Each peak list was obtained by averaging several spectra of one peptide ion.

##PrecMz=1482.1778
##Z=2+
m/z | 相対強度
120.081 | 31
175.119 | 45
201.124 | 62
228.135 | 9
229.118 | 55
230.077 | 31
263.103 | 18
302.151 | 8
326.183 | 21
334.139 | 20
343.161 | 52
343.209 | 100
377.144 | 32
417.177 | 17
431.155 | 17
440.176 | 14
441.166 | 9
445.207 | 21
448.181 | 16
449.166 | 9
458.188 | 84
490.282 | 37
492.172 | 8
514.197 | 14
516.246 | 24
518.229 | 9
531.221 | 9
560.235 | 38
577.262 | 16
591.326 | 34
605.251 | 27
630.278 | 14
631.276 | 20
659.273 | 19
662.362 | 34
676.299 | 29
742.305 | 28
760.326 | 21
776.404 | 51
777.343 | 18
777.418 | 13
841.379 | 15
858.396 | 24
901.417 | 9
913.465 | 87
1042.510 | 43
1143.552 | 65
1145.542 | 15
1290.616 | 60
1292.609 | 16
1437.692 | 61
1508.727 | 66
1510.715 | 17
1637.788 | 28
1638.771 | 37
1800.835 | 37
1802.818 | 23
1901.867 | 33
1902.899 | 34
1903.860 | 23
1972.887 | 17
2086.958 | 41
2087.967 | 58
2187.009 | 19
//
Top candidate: DLNDFATVN(+0.98)ATYEAFFTEHNATFPAR
Posterior probability: 99%
Next best: nothing close
PTMs: deamidation on N9 | Chemical formula: C134H187N33O44 | Calculated monoisotopic mass: 2962.3410 Da | Matched intensity: 79% | Organism: Escherichia coli
Fragment assignments: 175.119 -> y1 | 343.209 -> y3 | 490.282 -> y4 | 591.326 -> y5 | 662.362 -> y6 | 776.404 -> y7 | 913.465 -> y8 | 1042.510 -> y9 | 1143.552 -> y10 | 1290.616 -> y11 | 1437.692 -> y12 | 1508.727 -> y13 | 1637.788 -> y14 | 1800.835 -> y15 | 1901.867 -> y16 | 2087.967 -> y18 | 2187.009 -> y19 | 229.118 -> b2 | 343.161 -> b3 | 458.188 -> b4 | 605.251 -> b5 | 676.299 -> b6 | 777.343 -> b7 | 326.183 -> y3-NH3 | 440.176 -> b4-H2O | 441.166 -> b4-NH3 | 659.273 -> b6-NH3 | 858.396 -> b8-H2O | 1903.860 -> b17-H2O | 201.124 -> a2 | 577.262 -> a5 | 228.135 -> internal-LN | 230.077 -> internal-ND | 263.103 -> internal-DF | 334.139 -> internal-DFA | 377.144 -> internal-NDF | 448.181 -> internal-NDFA | 120.081 -> imm(F) | 777.418 -> y7 iso1 | 1638.771 -> y14 iso1 | 1902.899 -> y16 iso1

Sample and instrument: The biological material was derived from Escherichia coli. MS2 fragmentation method: HCD.